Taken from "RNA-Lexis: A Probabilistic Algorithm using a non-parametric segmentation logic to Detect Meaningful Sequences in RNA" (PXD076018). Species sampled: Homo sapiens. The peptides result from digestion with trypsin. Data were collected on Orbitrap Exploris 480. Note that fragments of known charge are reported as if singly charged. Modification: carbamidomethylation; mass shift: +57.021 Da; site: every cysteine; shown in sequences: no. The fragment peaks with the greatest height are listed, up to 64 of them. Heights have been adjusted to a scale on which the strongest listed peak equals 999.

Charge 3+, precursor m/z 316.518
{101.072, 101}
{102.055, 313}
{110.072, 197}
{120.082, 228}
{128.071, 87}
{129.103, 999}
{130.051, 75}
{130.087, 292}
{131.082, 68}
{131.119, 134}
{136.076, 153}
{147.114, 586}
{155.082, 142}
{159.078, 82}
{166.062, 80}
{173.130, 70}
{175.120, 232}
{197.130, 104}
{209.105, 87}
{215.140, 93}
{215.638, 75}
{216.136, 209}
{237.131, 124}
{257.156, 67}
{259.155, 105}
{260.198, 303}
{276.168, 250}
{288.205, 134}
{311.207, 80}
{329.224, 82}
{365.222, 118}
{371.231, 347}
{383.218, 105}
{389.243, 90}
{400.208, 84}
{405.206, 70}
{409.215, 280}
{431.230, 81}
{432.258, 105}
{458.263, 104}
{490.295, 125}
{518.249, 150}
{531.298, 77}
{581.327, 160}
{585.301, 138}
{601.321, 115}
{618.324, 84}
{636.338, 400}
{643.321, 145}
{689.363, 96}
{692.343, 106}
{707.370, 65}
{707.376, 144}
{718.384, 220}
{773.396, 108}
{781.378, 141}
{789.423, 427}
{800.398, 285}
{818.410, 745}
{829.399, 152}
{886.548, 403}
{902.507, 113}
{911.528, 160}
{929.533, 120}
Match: SKIETEIK
Probability: 0.99
Not ruled out: n/a
PTMs: none | Molecular formula: C41H74N10O15 | Explained intensity: 32% | Cleavages seen: 6 of 7 | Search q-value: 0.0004 | Source protein: Calcyclin-binding protein (CACYBP, Q9HB71) | Neutral mass: 946.532 Da | Residues whose order the peaks leave open: S1-K2
Assignments:
imm. E: 102.055
y1-H2O+: 129.103
y1-NH3+: 130.087
y1+: 147.114
b2+: 216.136
y4-NH3++: 237.131
y2+: 260.198
b3-H2O+: 311.207
b3+: 329.224
y3-H2O+: 371.231
y3+: 389.243
b4+: 458.263
y4+: 490.295
y5-H2O+: 601.321